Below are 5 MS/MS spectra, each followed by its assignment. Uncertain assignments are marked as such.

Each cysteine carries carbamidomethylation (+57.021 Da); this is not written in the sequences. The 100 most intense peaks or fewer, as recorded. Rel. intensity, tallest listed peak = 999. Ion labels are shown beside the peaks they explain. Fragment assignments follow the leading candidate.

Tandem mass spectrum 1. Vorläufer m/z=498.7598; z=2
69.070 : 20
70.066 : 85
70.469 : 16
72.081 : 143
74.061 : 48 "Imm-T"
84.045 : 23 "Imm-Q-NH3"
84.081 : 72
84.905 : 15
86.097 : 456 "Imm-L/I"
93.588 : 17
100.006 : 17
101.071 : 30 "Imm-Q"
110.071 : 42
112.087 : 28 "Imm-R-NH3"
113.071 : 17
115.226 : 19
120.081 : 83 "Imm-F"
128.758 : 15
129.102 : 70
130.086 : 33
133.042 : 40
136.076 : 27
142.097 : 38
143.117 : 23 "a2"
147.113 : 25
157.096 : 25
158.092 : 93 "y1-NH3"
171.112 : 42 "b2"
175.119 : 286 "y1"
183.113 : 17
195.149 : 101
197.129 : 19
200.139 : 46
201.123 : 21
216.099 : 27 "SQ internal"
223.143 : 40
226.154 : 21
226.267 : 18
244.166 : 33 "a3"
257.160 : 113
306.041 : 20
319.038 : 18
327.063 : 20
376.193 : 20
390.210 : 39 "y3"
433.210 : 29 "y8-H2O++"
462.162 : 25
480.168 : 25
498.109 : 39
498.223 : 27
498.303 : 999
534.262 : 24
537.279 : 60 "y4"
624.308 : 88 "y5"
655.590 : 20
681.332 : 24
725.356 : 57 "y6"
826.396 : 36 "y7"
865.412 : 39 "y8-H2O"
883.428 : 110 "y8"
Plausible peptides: {"IGTTSFSQR": "99%"}
Chemical formula: C42H69N13O15
Monoisotopic mass: 995.5036 Da
Precursor mass error: +1.4 ppm
Matched intensity: 41%
Bond coverage: 7 of 8

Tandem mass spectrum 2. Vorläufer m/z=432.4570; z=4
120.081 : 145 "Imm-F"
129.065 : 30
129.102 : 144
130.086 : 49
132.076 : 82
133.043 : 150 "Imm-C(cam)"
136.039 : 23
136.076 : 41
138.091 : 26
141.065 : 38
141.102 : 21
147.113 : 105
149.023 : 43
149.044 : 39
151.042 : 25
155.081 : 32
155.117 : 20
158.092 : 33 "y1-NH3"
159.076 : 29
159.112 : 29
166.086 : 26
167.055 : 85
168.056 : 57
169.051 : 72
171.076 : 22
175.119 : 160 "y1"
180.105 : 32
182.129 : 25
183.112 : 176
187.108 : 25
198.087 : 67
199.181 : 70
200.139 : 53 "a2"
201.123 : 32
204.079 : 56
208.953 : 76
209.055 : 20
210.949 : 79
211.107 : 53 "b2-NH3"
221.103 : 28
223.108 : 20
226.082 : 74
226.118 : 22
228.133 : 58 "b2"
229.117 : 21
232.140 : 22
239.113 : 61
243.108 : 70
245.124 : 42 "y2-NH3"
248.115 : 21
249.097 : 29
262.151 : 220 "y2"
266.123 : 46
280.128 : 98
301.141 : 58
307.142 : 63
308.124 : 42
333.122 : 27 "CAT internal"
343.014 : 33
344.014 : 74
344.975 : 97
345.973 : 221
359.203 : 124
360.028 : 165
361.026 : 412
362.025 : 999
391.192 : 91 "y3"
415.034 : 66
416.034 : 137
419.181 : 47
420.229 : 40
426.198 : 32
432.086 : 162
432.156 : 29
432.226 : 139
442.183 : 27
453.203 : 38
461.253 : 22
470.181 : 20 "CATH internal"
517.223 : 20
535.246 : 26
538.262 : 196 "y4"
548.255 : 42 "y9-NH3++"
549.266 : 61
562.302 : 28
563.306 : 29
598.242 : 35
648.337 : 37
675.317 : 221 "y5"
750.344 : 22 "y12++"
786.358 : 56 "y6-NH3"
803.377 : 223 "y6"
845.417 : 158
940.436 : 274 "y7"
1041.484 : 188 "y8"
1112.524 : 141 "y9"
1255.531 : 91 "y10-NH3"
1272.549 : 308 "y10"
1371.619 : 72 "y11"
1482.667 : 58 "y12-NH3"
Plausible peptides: {"LNQVCATHQHFESR": "99%"}
Chemical formula: C72H111N25O23S
Monoisotopic mass: 1725.8005 Da
Precursor mass error: -0.9 ppm
Matched intensity: 34%
Bond coverage: 12 of 13
Source protein: Unconventional myosin-Ib (Myo1b, Q05096)

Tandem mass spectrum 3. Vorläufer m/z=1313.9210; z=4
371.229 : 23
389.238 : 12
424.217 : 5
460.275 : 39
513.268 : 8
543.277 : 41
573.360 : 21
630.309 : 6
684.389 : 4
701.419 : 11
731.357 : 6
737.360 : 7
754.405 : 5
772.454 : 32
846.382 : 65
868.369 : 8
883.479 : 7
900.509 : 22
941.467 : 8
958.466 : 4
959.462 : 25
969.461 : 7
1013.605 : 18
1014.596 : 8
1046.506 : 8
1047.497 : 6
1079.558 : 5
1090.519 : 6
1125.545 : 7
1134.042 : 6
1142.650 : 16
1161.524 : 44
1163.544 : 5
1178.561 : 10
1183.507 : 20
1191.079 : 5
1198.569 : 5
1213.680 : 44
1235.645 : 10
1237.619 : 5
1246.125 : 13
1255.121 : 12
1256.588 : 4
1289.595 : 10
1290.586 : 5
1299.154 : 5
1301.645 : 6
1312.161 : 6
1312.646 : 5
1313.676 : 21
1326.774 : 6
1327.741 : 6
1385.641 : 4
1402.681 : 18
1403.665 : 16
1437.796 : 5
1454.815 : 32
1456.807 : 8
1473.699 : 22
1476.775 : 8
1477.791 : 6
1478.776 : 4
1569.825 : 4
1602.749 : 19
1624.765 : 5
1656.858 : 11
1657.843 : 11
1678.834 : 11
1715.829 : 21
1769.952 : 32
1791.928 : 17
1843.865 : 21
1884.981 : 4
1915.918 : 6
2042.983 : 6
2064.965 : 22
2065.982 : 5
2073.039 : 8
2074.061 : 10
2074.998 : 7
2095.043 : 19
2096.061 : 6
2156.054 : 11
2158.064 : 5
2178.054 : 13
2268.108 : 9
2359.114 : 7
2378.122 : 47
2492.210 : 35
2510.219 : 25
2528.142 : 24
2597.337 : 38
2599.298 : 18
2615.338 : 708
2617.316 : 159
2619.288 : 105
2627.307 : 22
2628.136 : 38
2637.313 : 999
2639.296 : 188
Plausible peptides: no peptide assigned

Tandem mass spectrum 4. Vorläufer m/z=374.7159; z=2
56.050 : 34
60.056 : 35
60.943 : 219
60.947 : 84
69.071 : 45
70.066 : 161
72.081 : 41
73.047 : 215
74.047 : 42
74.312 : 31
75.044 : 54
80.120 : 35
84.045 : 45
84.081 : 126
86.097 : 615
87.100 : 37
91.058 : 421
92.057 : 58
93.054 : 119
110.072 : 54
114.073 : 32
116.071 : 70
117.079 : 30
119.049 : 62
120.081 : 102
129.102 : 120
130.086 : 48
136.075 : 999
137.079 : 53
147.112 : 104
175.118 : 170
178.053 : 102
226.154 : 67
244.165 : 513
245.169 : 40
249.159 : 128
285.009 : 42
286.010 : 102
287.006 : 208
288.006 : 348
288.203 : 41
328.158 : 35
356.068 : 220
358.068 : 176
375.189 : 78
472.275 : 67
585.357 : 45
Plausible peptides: not identified

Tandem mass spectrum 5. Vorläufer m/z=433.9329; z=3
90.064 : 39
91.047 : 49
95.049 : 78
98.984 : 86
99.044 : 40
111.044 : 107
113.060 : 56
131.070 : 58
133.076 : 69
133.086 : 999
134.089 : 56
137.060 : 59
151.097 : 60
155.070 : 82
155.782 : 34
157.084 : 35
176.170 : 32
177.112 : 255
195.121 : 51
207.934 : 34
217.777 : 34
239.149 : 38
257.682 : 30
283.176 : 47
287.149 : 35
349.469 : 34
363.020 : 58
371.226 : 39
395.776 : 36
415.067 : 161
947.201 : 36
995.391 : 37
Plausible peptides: no peptide assigned

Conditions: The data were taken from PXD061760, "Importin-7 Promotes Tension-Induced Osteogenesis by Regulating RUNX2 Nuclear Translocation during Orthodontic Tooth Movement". Taxonomy: Rattus norvegicus. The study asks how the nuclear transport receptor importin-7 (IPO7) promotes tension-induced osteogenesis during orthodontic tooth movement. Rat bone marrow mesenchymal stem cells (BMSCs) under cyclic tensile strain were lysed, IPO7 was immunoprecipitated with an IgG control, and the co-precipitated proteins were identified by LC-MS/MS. The proteins underwent trypsin digestion. Instrument used: Q Exactive. Note that fragments of known charge are reported as if singly charged.